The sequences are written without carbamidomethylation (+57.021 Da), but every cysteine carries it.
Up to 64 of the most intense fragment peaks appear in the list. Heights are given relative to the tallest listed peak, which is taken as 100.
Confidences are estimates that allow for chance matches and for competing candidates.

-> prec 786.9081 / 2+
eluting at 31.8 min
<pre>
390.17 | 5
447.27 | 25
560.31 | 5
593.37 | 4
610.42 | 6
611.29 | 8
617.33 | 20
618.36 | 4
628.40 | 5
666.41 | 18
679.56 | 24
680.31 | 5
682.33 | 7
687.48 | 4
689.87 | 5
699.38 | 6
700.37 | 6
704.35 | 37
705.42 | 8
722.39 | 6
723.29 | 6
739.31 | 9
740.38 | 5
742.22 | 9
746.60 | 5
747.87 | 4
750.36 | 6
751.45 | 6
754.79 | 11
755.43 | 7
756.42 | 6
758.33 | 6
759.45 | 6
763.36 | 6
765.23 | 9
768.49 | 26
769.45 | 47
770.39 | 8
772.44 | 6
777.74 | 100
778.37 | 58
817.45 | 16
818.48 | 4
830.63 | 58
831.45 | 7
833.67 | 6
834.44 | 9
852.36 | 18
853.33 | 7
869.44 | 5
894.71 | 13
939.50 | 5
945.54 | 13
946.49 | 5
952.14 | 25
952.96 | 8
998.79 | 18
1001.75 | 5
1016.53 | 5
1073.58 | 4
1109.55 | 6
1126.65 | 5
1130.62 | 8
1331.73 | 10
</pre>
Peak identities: 390.17 (y4+); 447.27 (y5+ +G); 560.31 (y6+ +L); 617.33 (y7+ +G); 704.35 (y8+ +S); 817.45 (y9+ +L); 945.54 (y10+ +Q); 1073.58 (y11+ +Q); 1130.62 (y12+ +G); 1331.73 (y15+ +GGS); 666.41 (y15++); 628.40 (b7+); 756.42 (b8+ +Q); 869.44 (b9+ +L); 1126.65 (b12+ +SGL); 610.42 (b7-H2O+); 611.29 (b7-NH3+); 739.31 (b8-NH3+); 852.36 (b9-NH3+); 939.50 (b10-NH3+); 1109.55 (b12-NH3+); 777.74 (parent-H2O++); 618.36 (y7+ 13C); 705.42 (y8+ 13C); 740.38 (b8-NH3+ 13C); 818.48 (y9+ 13C); 853.33 (b9-NH3+ 13C); 946.49 (y10+ 13C)
Proposed peptides:
* QLGGSGQQLSGLGGASR - 99%
Formula: C63H109N23O24
Mass error: +0.0 ppm
Bonds covered: 10 of 16
Protein match: TATA element modulatory factor 1 TATA binding domain-containing protein (CHLRE_09g400812v5, A0A2K3DF01)
Species: Chlamydomonas reinhardtii
Precursor neutral mass: 1571.802 Da

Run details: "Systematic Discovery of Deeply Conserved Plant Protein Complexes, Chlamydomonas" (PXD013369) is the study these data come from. Sample: Chlamydomonas reinhardtii. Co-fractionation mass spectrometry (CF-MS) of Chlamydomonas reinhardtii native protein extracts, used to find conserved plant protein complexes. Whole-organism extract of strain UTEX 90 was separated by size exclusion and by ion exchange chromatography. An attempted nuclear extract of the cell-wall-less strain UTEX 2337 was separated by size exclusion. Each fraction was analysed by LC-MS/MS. Sample conditions: run type: fraction series; material: whole cells; fraction: 50. The protease used was trypsin. Peptide fragmentation: CID. Fragment m/z values are accurate only to about 0.5.